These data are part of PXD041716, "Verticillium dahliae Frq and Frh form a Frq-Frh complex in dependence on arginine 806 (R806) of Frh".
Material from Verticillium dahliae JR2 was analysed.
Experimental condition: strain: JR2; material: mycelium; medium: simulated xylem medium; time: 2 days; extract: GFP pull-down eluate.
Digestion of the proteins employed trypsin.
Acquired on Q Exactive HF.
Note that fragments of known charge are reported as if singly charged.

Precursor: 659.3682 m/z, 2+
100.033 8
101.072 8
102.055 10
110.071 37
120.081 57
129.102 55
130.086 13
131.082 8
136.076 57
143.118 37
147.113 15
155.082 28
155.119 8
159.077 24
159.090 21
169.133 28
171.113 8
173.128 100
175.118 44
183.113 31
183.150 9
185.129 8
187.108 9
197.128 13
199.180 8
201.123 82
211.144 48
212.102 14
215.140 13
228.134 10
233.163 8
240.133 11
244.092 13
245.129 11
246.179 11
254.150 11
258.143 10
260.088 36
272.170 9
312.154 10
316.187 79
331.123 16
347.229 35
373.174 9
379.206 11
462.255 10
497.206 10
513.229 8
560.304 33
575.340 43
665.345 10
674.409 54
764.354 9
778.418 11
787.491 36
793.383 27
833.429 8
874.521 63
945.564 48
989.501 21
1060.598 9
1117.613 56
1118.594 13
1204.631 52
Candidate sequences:
#1 LSGDASLVLDTVK, 0.99
Chemical formula: C57H100N14O21
Calculated mass: 1316.7187 Da
Error: +2.4 ppm
Intensity explained: 53%
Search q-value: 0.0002
Residues the ladder does not order: none
Peaks accounted for:
| m/z | ion |
|---|---|
| 129.10 | y_1-H2O |
| 130.09 | y_1-NH3 |
| 131.08 | int. AS-CO |
| 147.11 | y_1 |
| 159.08 | int. AS |
| 173.13 | a_2 |
| 183.11 | b_2-H2O |
| 201.12 | b_2 |
| 240.13 | b_3-H2O |
| 244.09 | int. GDA |
| 246.18 | y_2 |
| 258.14 | b_3 |
| 260.09 | int. SGD |
| 331.12 | int. SGDA |
| 347.23 | y_3 |
| 373.17 | b_4 |
| 462.26 | y_4 |
| 513.23 | b_6-H2O |
| 575.34 | y_5 |
| 674.41 | y_6 |
| 787.49 | y_7 |
| 874.52 | y_8 |
| 945.56 | y_9 |
| 1060.60 | y_10 |
| 1117.61 | y_11 |
| 1204.63 | y_12 |